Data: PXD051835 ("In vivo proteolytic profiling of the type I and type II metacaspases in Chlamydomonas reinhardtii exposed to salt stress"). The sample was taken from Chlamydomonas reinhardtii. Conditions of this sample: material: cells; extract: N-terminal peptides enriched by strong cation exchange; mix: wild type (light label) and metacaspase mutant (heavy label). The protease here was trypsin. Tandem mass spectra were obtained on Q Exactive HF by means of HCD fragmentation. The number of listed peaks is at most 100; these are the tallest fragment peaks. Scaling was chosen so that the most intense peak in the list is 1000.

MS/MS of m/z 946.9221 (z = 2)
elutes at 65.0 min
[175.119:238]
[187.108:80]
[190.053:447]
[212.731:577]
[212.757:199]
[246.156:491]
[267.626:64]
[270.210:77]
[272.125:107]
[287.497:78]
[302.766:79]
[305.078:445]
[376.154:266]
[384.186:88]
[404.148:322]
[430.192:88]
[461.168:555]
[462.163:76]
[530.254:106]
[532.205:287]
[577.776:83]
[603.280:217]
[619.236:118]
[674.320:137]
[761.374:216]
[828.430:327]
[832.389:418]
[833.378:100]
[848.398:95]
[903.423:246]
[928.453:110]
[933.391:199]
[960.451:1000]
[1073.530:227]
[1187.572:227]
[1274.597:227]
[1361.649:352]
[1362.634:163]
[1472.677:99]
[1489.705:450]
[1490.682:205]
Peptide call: [+42.0106]-M[+15.9949]DVGASSNIGAGTAGQGDAR - high, 99%
Monoisotopic mass: 1891.8330 Da
Mass error: -1.8 ppm
Share of listed intensity explained: 72%
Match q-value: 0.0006
Protein: DUF155 domain-containing protein (CHLRE_13g590700v5, A0A2K3D137)
Location: 1-20
Protein's organism: Chlamydomonas reinhardtii
Peak labels: 175.119: y1, 190.053: b1, 246.156: y2, 272.125: int DVG, 305.078: b2, 376.154: a3, 404.148: b3, 461.168: b4, 532.205: b5, 603.280: y6, 619.236: b6, 674.320: y7, 832.389: y9, 903.423: y10, 933.391: b9, 960.451: y11, 1073.530: y12, 1187.572: y13, 1274.597: y14, 1361.649: y15, 1472.677: y17-NH3, 1489.705: y17